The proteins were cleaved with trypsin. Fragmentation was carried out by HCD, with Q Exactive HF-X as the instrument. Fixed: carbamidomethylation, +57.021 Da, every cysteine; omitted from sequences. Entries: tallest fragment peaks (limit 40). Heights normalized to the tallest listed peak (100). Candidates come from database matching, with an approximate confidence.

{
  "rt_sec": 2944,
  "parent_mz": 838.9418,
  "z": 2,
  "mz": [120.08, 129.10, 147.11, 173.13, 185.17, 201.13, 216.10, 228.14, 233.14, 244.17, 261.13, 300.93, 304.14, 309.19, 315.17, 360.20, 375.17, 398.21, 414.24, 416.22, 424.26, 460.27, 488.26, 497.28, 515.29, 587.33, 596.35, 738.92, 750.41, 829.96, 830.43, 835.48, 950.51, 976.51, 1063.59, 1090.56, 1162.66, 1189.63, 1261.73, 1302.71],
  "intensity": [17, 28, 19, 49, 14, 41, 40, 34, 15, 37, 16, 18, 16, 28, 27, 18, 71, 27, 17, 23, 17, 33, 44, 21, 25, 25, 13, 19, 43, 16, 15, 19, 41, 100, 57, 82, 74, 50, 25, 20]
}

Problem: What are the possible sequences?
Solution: AGVM(+15.99)IVNPEPTEYIK - confident, 99%

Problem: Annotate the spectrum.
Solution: 129.10 [y1-H2O] | 147.11 [y1] | 228.14 [b3] | 304.14 [internal-GVM(+15.99)] | 360.20 [internal-VM(+15.99)I] | 375.17 [b4] | 460.27 [a5] | 488.26 [b5] | 587.33 [b6] | 750.41 [y6] | 830.43 [parent-NH3++] | 976.51 [y8] | 1090.56 [y9] | 1189.63 [y10] | 1302.71 [y11]
Likely co-fragmented peptide: SISQVVIDTTNFKPK [z=2] - 201.13 [b2] | 244.17 [y2] | 416.22 [b4] | 515.29 [b5] | 835.48 [y7] | 950.51 [y8] | 1063.59 [y9] | 1162.66 [y10] | 1261.73 [y11]